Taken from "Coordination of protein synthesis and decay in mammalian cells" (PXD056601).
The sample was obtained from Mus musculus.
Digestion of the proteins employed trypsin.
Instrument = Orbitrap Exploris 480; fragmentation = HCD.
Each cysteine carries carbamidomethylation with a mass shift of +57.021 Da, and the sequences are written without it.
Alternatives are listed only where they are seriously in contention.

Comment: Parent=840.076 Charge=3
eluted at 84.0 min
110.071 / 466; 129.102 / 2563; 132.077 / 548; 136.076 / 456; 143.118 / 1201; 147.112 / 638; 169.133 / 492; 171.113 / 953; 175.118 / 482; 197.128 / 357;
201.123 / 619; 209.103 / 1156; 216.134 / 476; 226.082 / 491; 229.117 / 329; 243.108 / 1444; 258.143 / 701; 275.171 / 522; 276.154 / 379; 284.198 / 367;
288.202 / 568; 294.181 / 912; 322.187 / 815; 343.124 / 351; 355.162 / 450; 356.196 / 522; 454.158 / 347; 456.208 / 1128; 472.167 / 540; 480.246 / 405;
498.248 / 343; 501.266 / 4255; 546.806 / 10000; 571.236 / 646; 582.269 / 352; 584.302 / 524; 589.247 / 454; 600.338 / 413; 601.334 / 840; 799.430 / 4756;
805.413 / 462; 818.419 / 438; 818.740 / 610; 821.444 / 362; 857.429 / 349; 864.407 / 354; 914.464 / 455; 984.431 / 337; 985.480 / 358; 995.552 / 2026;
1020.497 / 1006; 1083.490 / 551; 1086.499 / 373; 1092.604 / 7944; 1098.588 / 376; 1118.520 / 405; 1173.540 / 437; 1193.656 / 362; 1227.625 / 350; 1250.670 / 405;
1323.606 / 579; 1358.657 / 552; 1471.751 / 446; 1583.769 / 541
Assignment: GLLSGEYSKPALESGDGEQVPEQK 0.90
PTMs: none
Elemental formula: C108H172N28O41
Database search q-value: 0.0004
Protein match: Ubiquitin carboxyl-terminal hydrolase 5 (Usp5, P56399)
Location: 383-406
Cleavage: one end was not made by the enzyme
Order not fixed by the main ion series: G1-L2, S4-K9, P10-E13, G15-D16, E18-Q19, P21-E22
Fragment assignments:
110.071 / 466 ?; 129.102 / 2563 y1-18; 132.077 / 548 ?; 136.076 / 456 imm Y; 143.118 / 1201 a2; 147.112 / 638 y1; 169.133 / 492 ?; 171.113 / 953 b2; 175.118 / 482 ?; 197.128 / 357 ?;
201.123 / 619 ?; 209.103 / 1156 ?; 216.134 / 476 ?; 226.082 / 491 ?; 229.117 / 329 ?; 243.108 / 1444 ?; 258.143 / 701 y2-17; 275.171 / 522 y2; 276.154 / 379 ?; 284.198 / 367 b3;
288.202 / 568 ?; 294.181 / 912 ?; 322.187 / 815 ?; 343.124 / 351 ?; 355.162 / 450 ?; 356.196 / 522 ?; 454.158 / 347 ?; 456.208 / 1128 ?; 472.167 / 540 ?; 480.246 / 405 ?;
498.248 / 343 ?; 501.266 / 4255 y4; 546.806 / 10000 ?; 571.236 / 646 ?; 582.269 / 352 ?; 584.302 / 524 ?; 589.247 / 454 ?; 600.338 / 413 y5; 601.334 / 840 ?; 799.430 / 4756 ?;
805.413 / 462 ?; 818.419 / 438 ?; 818.740 / 610 ?; 821.444 / 362 ?; 857.429 / 349 y7; 864.407 / 354 ?; 914.464 / 455 y8; 984.431 / 337 ?; 985.480 / 358 ?; 995.552 / 2026 ?;
1020.497 / 1006 ?; 1083.490 / 551 ?; 1086.499 / 373 y10; 1092.604 / 7944 ?; 1098.588 / 376 ?; 1118.520 / 405 ?; 1173.540 / 437 y11; 1193.656 / 362 ?; 1227.625 / 350 ?; 1250.670 / 405 ?;
1323.606 / 579 ?; 1358.657 / 552 ?; 1471.751 / 446 b15-18; 1583.769 / 541 y15